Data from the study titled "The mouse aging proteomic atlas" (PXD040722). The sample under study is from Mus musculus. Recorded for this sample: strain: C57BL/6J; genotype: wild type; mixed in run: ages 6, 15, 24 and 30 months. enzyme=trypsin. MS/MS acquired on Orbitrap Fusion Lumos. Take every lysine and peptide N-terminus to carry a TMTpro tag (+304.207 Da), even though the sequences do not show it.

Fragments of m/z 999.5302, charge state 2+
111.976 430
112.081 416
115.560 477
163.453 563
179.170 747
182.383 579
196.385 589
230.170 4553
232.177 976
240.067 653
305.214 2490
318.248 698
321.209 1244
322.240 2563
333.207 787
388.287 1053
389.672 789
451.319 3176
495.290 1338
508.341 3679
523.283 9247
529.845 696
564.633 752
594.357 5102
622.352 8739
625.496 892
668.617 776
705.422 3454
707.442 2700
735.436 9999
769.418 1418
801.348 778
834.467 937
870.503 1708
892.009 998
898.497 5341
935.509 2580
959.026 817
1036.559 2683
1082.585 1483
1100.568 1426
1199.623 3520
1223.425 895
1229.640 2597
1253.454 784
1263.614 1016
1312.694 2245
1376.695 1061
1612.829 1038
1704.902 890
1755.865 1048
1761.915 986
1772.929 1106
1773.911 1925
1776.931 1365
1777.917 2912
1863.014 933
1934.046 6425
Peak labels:
* 451.32 = y1
* 508.34 = y2
* 769.42 = y4
* 1100.57 = y7
* 1263.61 = y8
* 523.28 = b1
* 622.35 = b2
* 735.44 = b3
* 898.50 = b4
* 1229.64 = b7
* 705.42 = y4-64
* 834.47 = y5-64
* 935.51 = y6-64
* 1036.56 = y7-64
* 1199.62 = y8-64
* 1082.59 = b6-18
* 495.29 = a1
* 594.36 = a2
* 707.44 = a3
* 870.50 = a4
* 305.21 = tag ion
Possible sequences:
* W[Dioxidation]VIYTTEM[Oxidation]NGK, probability 90%
Chemical formula: C77[13C]14H142N16[15N]4O27S
Calculated mass: 1997.0425 Da
Precursor mass error: +1.7 ppm
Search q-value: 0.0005
Organism: Mus musculus
Residues whose order the peaks leave open: T5-E7, M8-N9